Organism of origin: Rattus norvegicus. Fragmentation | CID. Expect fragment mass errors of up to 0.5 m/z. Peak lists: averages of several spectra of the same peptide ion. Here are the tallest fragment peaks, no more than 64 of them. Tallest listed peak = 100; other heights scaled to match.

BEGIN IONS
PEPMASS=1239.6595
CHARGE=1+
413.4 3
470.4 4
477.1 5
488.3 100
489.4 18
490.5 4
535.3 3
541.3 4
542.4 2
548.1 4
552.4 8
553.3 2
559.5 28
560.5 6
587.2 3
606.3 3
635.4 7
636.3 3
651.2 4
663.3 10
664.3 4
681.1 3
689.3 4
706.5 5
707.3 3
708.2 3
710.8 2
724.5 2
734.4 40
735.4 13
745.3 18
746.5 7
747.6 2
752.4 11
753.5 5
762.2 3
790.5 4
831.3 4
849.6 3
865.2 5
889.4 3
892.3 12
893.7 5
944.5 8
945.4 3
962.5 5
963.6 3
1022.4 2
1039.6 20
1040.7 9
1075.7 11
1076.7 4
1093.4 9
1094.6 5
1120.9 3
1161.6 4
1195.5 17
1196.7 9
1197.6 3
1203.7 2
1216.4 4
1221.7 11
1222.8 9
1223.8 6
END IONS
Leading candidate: TVFFWAPIMK
Confidence: firm
Could also be: -
PTMs: none
Chemical formula: C63H90N12O12S
Theoretical neutral mass: 1238.6522 Da
Explained intensity: 63%
Protein: Mitochondrial pyruvate carrier 2 (Mpc2, P38718)
Peak labels:
- 488.3: y4
- 559.5: y5
- 745.3: y6
- 892.3: y7
- 1039.6: y8
- 752.4: b6
- 1093.4: b9
- 663.3: b5-H2O
- 734.4: b6-H2O
- 1075.7: b9-H2O
- 1221.7: p-H2O
- 489.4: y4 13C
- 560.5: y5 13C
- 664.3: b5-H2O 13C
- 735.4: b6-H2O 13C
- 753.5: b6 13C
- 1040.7: y8 13C
- 1076.7: b9-H2O 13C
- 1094.6: b9 13C